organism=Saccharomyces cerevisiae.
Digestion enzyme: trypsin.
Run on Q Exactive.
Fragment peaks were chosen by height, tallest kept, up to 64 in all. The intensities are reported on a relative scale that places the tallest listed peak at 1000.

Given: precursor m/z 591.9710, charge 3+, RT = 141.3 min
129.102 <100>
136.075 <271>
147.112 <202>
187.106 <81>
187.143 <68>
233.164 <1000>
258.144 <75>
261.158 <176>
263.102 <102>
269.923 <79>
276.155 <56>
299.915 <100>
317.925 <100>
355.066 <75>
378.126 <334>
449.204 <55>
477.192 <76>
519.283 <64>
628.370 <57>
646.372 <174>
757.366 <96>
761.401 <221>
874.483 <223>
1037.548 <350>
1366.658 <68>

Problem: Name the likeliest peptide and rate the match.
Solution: FLFDDVYLDKEIEK
ID confidence: confident

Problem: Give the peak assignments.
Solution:
129.102: y1-H2O
136.075: immonium Y
147.112: y1
233.164: a2
258.144: y2-H2O
261.158: b2
263.102: FD internal
276.155: y2
378.126: FDD internal
477.192: FDDV internal
519.283: y8++
628.370: y5-H2O
646.372: y5
757.366: y12++
761.401: y6
874.483: y7
1037.548: y8
1366.658: y11